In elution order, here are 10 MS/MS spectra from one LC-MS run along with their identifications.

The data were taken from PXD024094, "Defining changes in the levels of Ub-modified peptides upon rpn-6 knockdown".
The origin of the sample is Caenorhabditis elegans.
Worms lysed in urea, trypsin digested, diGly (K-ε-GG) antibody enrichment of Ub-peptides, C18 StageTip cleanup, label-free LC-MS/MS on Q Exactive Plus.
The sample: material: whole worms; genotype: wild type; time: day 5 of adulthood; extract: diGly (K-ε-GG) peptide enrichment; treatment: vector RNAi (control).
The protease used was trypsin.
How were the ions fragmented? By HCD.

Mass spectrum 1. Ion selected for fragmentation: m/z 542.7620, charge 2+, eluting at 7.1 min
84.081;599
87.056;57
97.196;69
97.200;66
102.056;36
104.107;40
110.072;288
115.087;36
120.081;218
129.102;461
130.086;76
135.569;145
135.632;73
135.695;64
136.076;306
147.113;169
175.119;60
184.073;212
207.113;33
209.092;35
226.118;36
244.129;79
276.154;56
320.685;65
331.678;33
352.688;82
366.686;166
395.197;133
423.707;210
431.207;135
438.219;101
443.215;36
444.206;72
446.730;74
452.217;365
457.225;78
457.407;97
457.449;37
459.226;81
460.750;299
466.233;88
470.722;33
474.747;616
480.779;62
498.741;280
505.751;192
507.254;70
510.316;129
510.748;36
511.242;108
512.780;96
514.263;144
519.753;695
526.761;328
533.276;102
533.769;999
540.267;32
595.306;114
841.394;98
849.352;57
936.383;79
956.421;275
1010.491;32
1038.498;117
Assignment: KDAETTYEK
Chance of being right: 0.85
Could also be: none of these, 0.15
Fragment ions: imm K-NH3 = 84.081; y1-H2O = 129.102; imm Y = 136.076; y8 = 956.421; y1 = 147.113; y7 = 841.394; b2 = 244.129; y1-NH3 = 130.086; b4 = 444.206; y2 = 276.154; imm E = 102.056; b2-H2O = 226.118; y4 = 540.267

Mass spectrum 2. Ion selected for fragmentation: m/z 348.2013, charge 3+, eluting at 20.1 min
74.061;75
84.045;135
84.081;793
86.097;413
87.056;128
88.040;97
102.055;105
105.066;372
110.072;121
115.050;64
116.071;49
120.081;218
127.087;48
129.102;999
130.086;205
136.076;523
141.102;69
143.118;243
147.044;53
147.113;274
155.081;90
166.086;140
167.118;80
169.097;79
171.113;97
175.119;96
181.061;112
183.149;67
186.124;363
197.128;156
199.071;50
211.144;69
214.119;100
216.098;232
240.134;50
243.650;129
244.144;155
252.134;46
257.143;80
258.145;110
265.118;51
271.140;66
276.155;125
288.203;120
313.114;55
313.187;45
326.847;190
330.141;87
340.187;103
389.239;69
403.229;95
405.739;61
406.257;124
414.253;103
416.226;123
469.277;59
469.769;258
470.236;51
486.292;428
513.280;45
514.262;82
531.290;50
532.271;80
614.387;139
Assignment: SQNVKPLEK
Chance of being right: 0.99
Fragment ions: y1-H2O = 129.102; imm K-NH3 = 84.081; y4 = 486.292; imm L/I = 86.097; y1 = 147.113; y8-NH3²⁺ = 469.769; b2 = 216.098; y1-NH3 = 130.086; y5 = 614.387; imm E-H2O = 84.045; y4²⁺ = 243.650; imm N = 87.056; y2 = 276.155; y2-H2O = 258.145; imm E = 102.055; y7²⁺ = 414.253; PLE internal = 340.187; b3 = 330.141; y1²⁺ = 74.061; y3 = 389.239; y7-NH3²⁺ = 405.739; y8-H2O²⁺ = 469.277; b3-NH3 = 313.114; b2-NH3 = 199.071

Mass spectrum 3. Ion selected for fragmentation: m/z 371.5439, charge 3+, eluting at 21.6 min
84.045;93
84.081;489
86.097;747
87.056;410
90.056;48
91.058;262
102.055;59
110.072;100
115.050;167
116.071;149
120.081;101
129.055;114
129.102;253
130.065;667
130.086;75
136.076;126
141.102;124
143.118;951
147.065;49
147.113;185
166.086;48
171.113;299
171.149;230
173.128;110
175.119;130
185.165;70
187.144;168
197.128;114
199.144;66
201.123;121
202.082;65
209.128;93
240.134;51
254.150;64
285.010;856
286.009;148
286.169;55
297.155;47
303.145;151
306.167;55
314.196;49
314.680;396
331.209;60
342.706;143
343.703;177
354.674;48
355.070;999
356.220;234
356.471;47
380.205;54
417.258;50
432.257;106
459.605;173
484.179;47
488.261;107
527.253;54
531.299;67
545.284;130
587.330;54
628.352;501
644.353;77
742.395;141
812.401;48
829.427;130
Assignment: AVLSNPNK[+114.0429]R
Chance of being right: 0.99
Fragment ions: a2 = 143.118; imm L/I = 86.097; y4 = 628.352; imm N = 87.056; y4²⁺ = 314.680; b2 = 171.113; y5 = 742.395; y1 = 175.119; y6 = 829.427; y3 = 531.299; y4-NH3²⁺ = 306.167; y2 = 417.258; y6-NH3 = 812.401

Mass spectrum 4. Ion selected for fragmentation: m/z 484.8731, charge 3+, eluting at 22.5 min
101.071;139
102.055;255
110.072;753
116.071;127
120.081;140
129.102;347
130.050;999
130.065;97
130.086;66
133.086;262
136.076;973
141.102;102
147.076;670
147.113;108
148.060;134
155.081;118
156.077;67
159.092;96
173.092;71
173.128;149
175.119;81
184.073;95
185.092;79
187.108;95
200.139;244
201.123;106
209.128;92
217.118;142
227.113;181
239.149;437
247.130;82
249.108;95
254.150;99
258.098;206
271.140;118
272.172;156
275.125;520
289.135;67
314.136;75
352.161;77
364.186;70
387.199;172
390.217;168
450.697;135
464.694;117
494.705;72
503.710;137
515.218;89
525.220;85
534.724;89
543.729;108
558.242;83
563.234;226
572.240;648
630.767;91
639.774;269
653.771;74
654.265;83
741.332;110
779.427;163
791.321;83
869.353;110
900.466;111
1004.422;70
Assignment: HHSGWEGHTGGYQ
Chance of being right: 0.99
Fragment ions: y1-NH3 = 130.050; imm Y = 136.076; imm H = 110.072; y1 = 147.076; b11²⁺ = 572.240; b2 = 275.125; imm E = 102.055; b11-H2O²⁺ = 563.234; imm Q = 101.071; b8²⁺ = 464.694; b10²⁺ = 543.729; imm W = 159.092; b9²⁺ = 515.218; b10-H2O²⁺ = 534.724; b7 = 791.321; a2 = 247.130; b12²⁺ = 653.771

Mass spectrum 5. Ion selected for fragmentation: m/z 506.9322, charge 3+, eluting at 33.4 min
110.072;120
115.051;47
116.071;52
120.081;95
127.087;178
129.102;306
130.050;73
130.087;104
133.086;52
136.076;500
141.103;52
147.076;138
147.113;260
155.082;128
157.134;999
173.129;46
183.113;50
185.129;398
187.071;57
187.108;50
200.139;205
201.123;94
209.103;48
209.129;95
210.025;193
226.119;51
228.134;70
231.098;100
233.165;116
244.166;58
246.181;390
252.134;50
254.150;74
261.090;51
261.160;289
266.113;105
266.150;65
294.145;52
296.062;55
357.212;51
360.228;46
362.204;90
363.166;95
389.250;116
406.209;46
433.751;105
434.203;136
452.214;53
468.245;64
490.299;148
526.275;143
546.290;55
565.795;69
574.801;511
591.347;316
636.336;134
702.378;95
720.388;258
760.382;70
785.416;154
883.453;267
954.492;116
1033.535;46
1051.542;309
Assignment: ALEGPPAYETTK[+114.0429]K
Chance of being right: 0.99
Fragment ions: a2 = 157.134; y9²⁺ = 574.801; imm Y = 136.076; b2 = 185.129; y4 = 591.347; y8 = 1051.542; y1-H2O = 129.102; y6 = 883.453; y1 = 147.113; y5 = 720.388; GP-CO internal = 127.087; y3 = 490.299; y8²⁺ = 526.275; b7 = 636.336; GP internal = 155.082; y7 = 954.492; y2 = 389.250; y1-NH3 = 130.087; ET internal = 231.098; y5-H2O = 702.378; y9-H2O²⁺ = 565.795; PPA internal = 266.150; b5 = 468.245; EG internal = 187.071; GPP internal = 252.134; y8-H2O = 1033.535

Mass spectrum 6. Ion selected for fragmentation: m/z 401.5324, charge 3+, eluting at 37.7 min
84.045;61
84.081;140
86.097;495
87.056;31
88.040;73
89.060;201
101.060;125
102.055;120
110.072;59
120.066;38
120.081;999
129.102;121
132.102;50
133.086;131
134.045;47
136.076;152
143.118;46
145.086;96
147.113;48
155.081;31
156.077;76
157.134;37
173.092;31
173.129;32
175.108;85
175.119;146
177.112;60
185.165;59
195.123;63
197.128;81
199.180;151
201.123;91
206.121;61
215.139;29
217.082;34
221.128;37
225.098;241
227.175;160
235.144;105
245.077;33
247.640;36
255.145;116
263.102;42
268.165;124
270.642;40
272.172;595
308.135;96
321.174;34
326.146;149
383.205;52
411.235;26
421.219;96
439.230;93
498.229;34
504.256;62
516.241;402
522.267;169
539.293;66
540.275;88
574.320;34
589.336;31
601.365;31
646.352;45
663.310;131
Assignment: SHTITFDEPR
Chance of being right: 0.99
Fragment ions: imm F = 120.081; y2 = 272.172; imm L/I = 86.097; y4 = 516.241; b2 = 225.098; b5-H2O = 522.267; b3 = 326.146; y1 = 175.119; y5 = 663.310; imm E = 102.055; y2-NH3 = 255.145; b3-H2O = 308.135; b4-H2O = 421.219; b4 = 439.230; b5 = 540.275; TI-H2O internal = 197.128; imm D = 88.040; imm E-H2O = 84.045; imm H = 110.072; y3-H2O = 383.205; FD internal = 263.102; b5²⁺ = 270.642; DE-CO internal = 217.082; y4-H2O = 498.229; DE internal = 245.077; TI internal = 215.139; a4 = 411.235

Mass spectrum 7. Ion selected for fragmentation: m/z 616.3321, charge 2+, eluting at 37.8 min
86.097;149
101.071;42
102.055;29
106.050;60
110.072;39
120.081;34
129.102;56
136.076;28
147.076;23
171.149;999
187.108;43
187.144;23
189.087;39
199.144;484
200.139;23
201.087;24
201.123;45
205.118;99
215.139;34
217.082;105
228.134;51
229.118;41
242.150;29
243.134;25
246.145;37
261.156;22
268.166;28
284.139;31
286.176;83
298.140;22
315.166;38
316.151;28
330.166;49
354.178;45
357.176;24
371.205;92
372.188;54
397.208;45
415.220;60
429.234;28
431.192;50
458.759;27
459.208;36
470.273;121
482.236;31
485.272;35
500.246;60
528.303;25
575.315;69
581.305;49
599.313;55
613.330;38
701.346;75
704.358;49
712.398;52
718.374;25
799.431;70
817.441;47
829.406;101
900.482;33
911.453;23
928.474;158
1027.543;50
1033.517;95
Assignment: VVSEIEK[+114.0429]QVS
Chance of being right: 0.99
Fragment ions: a2 = 171.149; b2 = 199.144; y7-H2O = 928.474; imm L/I = 86.097; K[+114.0429]QV internal = 470.273; SE internal = 217.082; y2 = 205.118; y8 = 1033.517; K[+114.0429]Q internal = 371.205; b3 = 286.176; y6-H2O = 799.431; y4 = 575.315; EK[+114.0429]Q internal = 500.246; y1 = 106.050; b4 = 415.220; EK[+114.0429]QV internal = 599.313; EK[+114.0429] internal = 372.188; QV internal = 228.134; b8 = 1027.543; y5 = 704.358; SEI internal = 330.166; y6 = 817.441; b4-H2O = 397.208; EK[+114.0429]-H2O internal = 354.178; y2-H2O = 187.108; imm Q = 101.071; SE-CO internal = 189.087; y3-H2O = 315.166; IEK[+114.0429]Q internal = 613.330; SEIE internal = 459.208; IEK[+114.0429] internal = 485.272; EI-CO internal = 215.139; EK[+114.0429]Q-H2O internal = 482.236; imm E = 102.055; VSEI internal = 429.234; b3-H2O = 268.166; y3-NH3 = 316.151; EI internal = 243.134; b5 = 528.303; QV-CO internal = 200.139

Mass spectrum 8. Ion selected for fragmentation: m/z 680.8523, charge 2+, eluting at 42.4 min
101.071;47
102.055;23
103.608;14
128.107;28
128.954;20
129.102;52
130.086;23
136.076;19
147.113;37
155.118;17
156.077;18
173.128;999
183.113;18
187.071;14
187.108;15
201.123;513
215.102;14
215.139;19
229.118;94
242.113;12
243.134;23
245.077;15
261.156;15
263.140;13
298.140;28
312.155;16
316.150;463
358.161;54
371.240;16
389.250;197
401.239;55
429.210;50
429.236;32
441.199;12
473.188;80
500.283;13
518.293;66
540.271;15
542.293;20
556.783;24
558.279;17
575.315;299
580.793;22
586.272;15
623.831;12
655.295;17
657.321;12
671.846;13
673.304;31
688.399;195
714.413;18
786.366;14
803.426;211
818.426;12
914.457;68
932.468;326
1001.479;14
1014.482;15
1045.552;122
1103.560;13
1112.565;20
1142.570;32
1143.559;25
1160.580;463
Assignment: TVDIEDIGEK[+114.0429]K
Chance of being right: 0.99
Fragment ions: a2 = 173.128; b2 = 201.123; b3 = 316.150; y9 = 1160.580; y7 = 932.468; y4 = 575.315; y6 = 803.426; y2 = 389.250; y5 = 688.399; y8 = 1045.552; DI internal = 229.118; DIED internal = 473.188; y7-H2O = 914.457; y3 = 518.293; a4 = 401.239; DIE internal = 358.161; y1-H2O = 129.102; GEK[+114.0429] internal = 429.210; y1 = 147.113; b4 = 429.236; y9-H2O = 1142.570; b6 = 673.304; b3-H2O = 298.140; y9-NH3 = 1143.559; y1-NH3 = 130.086; imm E = 102.055; IE internal = 243.134; y9²⁺ = 580.793; IGEK[+114.0429] internal = 542.293; IE-CO internal = 215.139; b2-H2O = 183.113; b6-H2O = 655.295; b5 = 558.279; y2-H2O = 371.240; b5-H2O = 540.271; VD-CO internal = 187.108; ED internal = 245.077; VD internal = 215.102; GE internal = 187.071; p-H2O²⁺ = 671.846; y3-H2O = 500.283

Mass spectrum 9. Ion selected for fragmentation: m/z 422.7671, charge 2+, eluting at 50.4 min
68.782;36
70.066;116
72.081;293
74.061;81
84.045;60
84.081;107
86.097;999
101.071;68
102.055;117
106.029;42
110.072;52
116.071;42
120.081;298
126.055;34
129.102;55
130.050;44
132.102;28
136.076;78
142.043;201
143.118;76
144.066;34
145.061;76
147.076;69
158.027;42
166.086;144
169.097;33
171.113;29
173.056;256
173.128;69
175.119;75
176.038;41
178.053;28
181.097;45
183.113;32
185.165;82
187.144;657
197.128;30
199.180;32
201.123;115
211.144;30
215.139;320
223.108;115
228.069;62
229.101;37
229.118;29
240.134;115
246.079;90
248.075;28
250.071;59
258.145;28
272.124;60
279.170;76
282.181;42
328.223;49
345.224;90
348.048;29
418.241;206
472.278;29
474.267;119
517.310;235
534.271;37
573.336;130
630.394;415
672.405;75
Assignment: TLLVSVGR
Chance of being right: 0.95
Fragment ions: imm L/I = 86.097; a2 = 187.144; y6 = 630.394; b2 = 215.139; imm V = 72.081; y5 = 517.310; y4 = 418.241; a1 = 74.061; y1 = 175.119; b3 = 328.223; b2-H2O = 197.128

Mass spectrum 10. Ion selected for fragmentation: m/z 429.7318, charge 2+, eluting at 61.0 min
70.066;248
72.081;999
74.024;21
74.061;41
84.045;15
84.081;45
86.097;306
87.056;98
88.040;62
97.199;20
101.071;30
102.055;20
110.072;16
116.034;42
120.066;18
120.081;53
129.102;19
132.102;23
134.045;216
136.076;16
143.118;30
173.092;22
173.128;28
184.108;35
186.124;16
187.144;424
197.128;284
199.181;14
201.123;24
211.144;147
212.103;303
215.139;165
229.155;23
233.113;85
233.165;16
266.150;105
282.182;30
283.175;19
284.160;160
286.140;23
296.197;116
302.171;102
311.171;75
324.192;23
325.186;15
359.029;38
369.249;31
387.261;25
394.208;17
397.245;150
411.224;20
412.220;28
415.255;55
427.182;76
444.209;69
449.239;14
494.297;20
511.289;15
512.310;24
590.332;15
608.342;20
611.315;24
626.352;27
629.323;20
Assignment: TISLPNVD
Chance of being right: 0.99
Fragment ions: imm V = 72.081; a2 = 187.144; imm L/I = 86.097; PN internal = 212.103; b2-H2O = 197.128; imm P = 70.066; y1 = 134.045; b2 = 215.139; b3-H2O = 284.160; b4-H2O = 397.245; LP internal = 211.144; b3 = 302.171; imm N = 87.056; y2 = 233.113; y4-NH3 = 427.182; PNV internal = 311.171; y4 = 444.209; imm D = 88.040; b4 = 415.255; y1-H2O = 116.034; a1 = 74.061; PN-CO internal = 184.108; IS-CO internal = 173.128; SLPN internal = 412.220; b6 = 626.352; a4 = 387.261; b5 = 512.310; IS internal = 201.123; b5-H2O = 494.297; b6-H2O = 608.342; LPN internal = 325.186